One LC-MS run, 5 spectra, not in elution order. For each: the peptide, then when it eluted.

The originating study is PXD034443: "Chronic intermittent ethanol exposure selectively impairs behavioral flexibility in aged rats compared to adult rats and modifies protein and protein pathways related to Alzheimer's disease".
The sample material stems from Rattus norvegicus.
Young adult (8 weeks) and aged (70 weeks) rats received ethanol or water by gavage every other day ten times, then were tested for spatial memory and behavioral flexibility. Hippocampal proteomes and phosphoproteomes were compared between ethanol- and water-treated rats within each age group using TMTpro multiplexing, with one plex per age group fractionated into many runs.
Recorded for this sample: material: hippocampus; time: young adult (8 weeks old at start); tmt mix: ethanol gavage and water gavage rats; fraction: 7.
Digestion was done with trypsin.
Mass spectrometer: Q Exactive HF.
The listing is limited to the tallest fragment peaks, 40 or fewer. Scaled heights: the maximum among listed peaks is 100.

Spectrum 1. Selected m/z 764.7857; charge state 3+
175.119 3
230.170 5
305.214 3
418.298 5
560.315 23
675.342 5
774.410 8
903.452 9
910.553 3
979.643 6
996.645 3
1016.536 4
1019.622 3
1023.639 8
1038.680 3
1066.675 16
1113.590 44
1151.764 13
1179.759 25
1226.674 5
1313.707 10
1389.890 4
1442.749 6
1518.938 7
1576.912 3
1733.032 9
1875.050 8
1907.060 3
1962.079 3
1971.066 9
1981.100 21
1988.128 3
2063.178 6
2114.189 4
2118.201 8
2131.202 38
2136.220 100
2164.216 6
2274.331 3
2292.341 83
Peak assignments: 175.12 y1 +R, 560.32 y5, 675.34 y6 +D, 774.41 y7 +V, 903.45 y8 +E, 1016.54 y9 +I, 1113.59 y10 +P, 1226.67 y11 +L, 1313.71 y12 +S, 1442.75 y13 +E, 1875.05 y14 +K(+304.21), 418.30 b1 +(+304.21)-L, 979.64 b3 +K(+304.21)E, 1066.68 b4 +S, 1179.76 b5 +L, 1389.89 b7 +PI, 1518.94 b8 +E, 1733.03 b10 +VD, 1038.68 a4, 1151.76 a5, 2292.34 prec, 305.21 tag ion
Sequence: (+304.21)-LK(+304.21)ESLPIEVDQLSGR
Match confidence: confident
Close rivals: none close
RT (min): 84.6

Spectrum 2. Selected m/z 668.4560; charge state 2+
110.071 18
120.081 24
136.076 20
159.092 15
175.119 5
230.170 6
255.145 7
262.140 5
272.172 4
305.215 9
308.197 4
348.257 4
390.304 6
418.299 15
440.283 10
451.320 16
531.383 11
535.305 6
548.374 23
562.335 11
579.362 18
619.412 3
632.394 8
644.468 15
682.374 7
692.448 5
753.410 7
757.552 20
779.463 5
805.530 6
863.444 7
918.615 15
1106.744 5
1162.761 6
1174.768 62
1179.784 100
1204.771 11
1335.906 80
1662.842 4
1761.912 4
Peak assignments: 175.12 y1 +R, 272.17 y2 +P, 579.36 y5 +PPL, 692.45 y6 +L, 805.53 y7 +L, 918.62 y8 +L, 418.30 b1 +(+304.21)-I, 531.38 b2 +L, 644.47 b3 +L, 757.55 b4 +L, 255.15 y2-NH3, 562.34 y5-NH3, 390.30 a1, 1335.91 prec, 308.20 internal-LPP, 305.22 tag ion
Sequence: (+304.21)-ILLLPPLPR
Match confidence: confident
Close rivals: none close
RT (min): 103.4

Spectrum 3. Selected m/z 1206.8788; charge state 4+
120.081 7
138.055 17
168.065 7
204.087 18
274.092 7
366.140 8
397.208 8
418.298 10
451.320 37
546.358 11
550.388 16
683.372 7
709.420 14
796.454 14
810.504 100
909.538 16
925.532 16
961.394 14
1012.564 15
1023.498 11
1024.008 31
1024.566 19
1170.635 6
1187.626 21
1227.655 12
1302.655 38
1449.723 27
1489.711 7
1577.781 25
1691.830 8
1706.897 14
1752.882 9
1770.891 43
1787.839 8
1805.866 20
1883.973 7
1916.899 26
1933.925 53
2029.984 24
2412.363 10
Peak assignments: 451.32 y1 +K(+304.21), 550.39 y2 +V, 810.50 y4 +PY, 925.53 y5 +D, 1012.56 y6 +S, 1170.64 y8 +GT, 1227.66 y9 +G, 1489.71 y11 +DM(+15.99), 1770.89 y14 +PAL, 1883.97 y15 +L, 418.30 b1 +(+304.21)-L, 546.36 b2 +Q, 709.42 b3 +Y, 796.45 b4 +S, 909.54 b5 +L, 1024.57 b6 +D, 1187.63 b7 +Y, 1302.66 b8 +D, 1449.72 b9 +F, 1577.78 b10 +Q, 1691.83 b11 +N, 1805.87 b12 +N, 1933.93 b13 +Q, 1706.90 y14-CH4SO, 1752.88 y14-H2O, 1916.90 b13-NH3, 2029.98 b14-NH3, 397.21 internal-PALD, 120.08 imm. F
Sequence: (+304.21)-LQYSLDYDFQNNQLLVGIIQAAELPALDM(+15.99)GGTSDPYVK(+304.21)
Match confidence: confident
Close rivals: none close
RT (min): 108.1

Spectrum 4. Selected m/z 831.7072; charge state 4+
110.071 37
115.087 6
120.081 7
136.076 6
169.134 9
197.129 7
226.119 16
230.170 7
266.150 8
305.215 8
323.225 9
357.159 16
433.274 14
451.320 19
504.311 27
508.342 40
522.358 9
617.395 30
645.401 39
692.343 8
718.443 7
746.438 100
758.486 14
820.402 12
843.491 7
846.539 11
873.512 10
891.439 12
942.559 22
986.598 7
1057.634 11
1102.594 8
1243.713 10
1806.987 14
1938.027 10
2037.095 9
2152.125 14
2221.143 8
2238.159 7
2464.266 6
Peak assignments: 451.32 y1 +K(+304.21), 508.34 y2 +G, 645.40 y3 +H, 758.49 y4 +I, 873.51 y5 +D, 986.60 y6 +L, 1057.63 y7 +A, 1243.71 y8 +W, 433.27 b1 +(+304.21)-Q, 504.31 b2 +A, 617.40 b3 +L, 746.44 b4 +E, 843.49 b5 +P, 942.56 b6 +V, 1102.59 b7 +C(+57.02), 718.44 a4, 169.13 internal-PV-CO, 197.13 internal-PV, 357.16 internal-PVC(+57.02), 110.07 imm. H, 305.22 tag ion
Sequence: (+304.21)-QALEPVC(+57.02)ITLGDQHTLWALDIHGK(+304.21)
Match confidence: confident
Close rivals: none close
RT (min): 95.4

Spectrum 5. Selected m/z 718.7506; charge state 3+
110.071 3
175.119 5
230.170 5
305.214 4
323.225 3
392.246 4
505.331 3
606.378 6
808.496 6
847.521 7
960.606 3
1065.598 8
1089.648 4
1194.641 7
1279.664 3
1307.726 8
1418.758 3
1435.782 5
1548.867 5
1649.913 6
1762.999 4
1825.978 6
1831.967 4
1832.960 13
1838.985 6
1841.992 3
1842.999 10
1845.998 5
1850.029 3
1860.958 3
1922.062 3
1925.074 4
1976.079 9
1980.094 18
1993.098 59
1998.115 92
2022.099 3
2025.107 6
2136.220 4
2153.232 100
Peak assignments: 175.12 y1 +R, 808.50 y4 +SNK(+304.21), 1065.60 y6 +QE, 1194.64 y7 +E, 1307.73 y8 +L, 1435.78 y9 +Q, 1548.87 y10 +L, 1649.91 y11 +T, 1763.00 y12 +L, 392.25 b1 +(+304.21)-S, 505.33 b2 +L, 606.38 b3 +T, 847.52 b5 +LQ, 960.61 b6 +L, 1089.65 b7 +E, 1418.76 y9-NH3, 305.21 tag ion
Sequence: (+304.21)-SLTLQLEQESNK(+304.21)R
Match confidence: confident
Close rivals: none close
RT (min): 63.9